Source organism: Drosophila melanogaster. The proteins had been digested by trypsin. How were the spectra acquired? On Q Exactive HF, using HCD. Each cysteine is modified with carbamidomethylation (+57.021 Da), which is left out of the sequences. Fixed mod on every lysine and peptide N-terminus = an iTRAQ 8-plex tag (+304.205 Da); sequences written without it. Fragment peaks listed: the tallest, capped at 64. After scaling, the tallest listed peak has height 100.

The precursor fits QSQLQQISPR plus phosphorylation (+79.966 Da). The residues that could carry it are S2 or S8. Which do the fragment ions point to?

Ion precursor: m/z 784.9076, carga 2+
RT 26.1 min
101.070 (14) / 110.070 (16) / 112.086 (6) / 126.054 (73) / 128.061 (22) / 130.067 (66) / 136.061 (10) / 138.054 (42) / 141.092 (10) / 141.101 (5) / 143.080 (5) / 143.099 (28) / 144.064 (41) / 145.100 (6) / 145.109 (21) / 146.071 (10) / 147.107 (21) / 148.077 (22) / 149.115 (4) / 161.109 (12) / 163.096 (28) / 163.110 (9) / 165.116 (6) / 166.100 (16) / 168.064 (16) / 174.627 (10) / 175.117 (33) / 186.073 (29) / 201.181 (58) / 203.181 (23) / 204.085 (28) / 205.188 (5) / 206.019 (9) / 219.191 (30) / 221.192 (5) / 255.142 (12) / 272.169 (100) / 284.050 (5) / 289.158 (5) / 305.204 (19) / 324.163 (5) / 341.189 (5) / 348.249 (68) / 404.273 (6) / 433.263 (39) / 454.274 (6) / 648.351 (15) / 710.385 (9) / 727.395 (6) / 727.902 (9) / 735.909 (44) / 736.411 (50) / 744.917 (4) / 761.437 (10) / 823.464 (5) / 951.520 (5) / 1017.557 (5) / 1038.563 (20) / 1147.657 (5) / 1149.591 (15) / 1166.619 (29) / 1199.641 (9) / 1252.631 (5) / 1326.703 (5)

Answer: S8 (QSQLQQIS[+79.9663]PR). b3 at 648.351, b4 at 761.437 and b6 at 1017.557 can be explained by S8 but not by S2.

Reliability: 0.99
Fragment ions: 101.070 = imm Q; 112.086 = imm R-NH3; 175.117 = y1; 255.142 = y2-NH3; 272.169 = y2; 341.189 = y3-H3PO4; 433.263 = b1; 454.274 = y4-H3PO4; 648.351 = b3; 710.385 = y6-H3PO4; 735.909 = precursor-H3PO4++; 736.411 = precursor-H3PO4++ 13C; 761.437 = b4; 823.464 = y7-H3PO4; 951.520 = y8-H3PO4; 1017.557 = b6; 1038.563 = y9-H3PO4; 1199.641 = b8-H3PO4